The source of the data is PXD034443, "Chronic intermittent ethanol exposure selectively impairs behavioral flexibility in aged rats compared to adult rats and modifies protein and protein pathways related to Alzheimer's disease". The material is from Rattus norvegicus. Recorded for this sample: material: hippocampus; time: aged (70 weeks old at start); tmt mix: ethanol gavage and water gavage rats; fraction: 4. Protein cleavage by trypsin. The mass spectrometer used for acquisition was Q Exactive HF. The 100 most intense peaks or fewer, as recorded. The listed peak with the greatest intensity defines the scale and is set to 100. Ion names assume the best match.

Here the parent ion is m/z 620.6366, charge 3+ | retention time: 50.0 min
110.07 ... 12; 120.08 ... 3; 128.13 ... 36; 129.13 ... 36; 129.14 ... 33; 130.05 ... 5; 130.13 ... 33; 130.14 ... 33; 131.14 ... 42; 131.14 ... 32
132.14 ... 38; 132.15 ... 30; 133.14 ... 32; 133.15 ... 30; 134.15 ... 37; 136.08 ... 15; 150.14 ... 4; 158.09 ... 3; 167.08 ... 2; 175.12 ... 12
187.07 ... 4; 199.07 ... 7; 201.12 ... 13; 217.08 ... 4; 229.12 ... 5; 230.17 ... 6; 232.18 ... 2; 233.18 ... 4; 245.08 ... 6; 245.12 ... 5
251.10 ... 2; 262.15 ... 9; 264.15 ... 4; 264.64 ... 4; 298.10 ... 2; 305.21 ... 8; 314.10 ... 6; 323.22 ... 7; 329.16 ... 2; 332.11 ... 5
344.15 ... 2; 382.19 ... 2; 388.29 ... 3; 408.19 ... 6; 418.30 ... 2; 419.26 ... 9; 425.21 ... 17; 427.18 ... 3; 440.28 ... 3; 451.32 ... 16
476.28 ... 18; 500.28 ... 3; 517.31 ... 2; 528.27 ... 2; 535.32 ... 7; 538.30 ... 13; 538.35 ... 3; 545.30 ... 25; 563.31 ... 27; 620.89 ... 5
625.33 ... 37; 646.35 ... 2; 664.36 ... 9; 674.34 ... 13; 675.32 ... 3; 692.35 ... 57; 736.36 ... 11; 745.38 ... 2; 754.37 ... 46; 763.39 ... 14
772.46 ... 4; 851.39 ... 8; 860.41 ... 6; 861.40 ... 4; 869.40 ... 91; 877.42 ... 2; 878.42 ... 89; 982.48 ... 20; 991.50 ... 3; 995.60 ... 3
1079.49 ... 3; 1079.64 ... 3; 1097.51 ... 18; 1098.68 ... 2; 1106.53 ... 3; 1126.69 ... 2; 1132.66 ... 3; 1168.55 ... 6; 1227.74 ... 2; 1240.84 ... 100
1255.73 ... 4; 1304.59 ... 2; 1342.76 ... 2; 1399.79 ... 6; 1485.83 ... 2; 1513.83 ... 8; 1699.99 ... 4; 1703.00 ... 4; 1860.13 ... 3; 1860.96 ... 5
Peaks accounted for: 175.12 = y1; 262.15 = y2; 425.21 = y3; 538.30 = y4; 625.33 = y5; 754.37 = y6; 869.40 = y7; 982.48 = y8; 1097.51 = y9; 1168.55 = y10; 419.26 = b1; 476.28 = b2; 563.31 = b3; 692.35 = b4; 763.39 = b5; 878.42 = b6; 991.50 = b7; 1106.53 = b8; 158.09 = y1-NH3; 245.12 = y2-NH3; 408.19 = y3-NH3; 736.36 = y6-H2O; 851.39 = y7-H2O; 1079.49 = y9-H2O; 545.30 = b3-H2O; 674.34 = b4-H2O; 675.32 = b4-NH3; 745.38 = b5-H2O; 860.41 = b6-H2O; 861.40 = b6-NH3; 1304.59 = b10-H2O; 535.32 = a3; 664.36 = a4; 187.07 = internal AD; 199.07 = internal SE-H2O; 201.12 = internal SL; 217.08 = internal SE; 229.12 = internal DI; 245.08 = internal DE; 251.10 = internal YS; 314.10 = internal DES-H2O; 332.11 = internal DES; 344.15 = internal DID; 136.08 = imm Y; 305.21 = intact tag; 128.13 = reporter; 129.13 = reporter; 129.14 = reporter; 130.13 = reporter; 130.14 = reporter; 131.14 = reporter; 131.14 = reporter; 132.14 = reporter; 132.15 = reporter; 133.14 = reporter; 133.15 = reporter; 134.15 = reporter
Putative peptide: [TMTpro]-NGSEADIDESLYSR
ID confidence: 99%
Mods: a TMTpro tag on the N-terminus
Formula: C71[13C]7H123N19[15N]2O31
Precursor mass error: +0.6 ppm
Species: Rattus norvegicus